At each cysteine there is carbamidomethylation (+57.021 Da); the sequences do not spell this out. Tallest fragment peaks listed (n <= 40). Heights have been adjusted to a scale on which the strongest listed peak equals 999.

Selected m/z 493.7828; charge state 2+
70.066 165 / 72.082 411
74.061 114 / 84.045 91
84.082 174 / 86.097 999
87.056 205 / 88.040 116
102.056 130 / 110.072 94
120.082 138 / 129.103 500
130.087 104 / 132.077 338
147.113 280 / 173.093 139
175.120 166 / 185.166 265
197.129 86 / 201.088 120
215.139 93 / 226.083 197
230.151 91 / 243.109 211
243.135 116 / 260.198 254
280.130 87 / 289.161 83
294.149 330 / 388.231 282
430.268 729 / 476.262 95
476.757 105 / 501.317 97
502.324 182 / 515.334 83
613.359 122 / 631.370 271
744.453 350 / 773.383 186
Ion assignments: y1 147.113; y2 260.198; y4 502.324; y5 631.370; y6 744.453; b2 243.109; y1-18 129.103; y1-17 130.087; y5-18 613.359; b2-17 226.083; a1 87.056; immonium E-18 84.045; immonium K-17 84.082; immonium L/I 86.097; immonium E 102.056
Peptide candidates: {"NQLELELK": "99%"}
Modified residues: none | Molecular formula: C43H75N11O15 | Theoretical neutral mass: 985.5444 Da | Precursor mass error: +6.7 ppm | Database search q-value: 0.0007 | Observed mass: 985.551 Da

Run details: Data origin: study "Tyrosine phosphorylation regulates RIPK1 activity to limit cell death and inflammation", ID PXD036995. The sample was taken from Homo sapiens. Sample details: strain: HEK293T; material: cells; genotype: overexpression of Flag-tagged human RIPK1; treatment: anti-Flag pull-down of Flag-RIPK1; extract: anti-Flag immunoprecipitate, in-gel tryptic digest. Protease used: trypsin. Instrument: Orbitrap Fusion (fragmentation by HCD).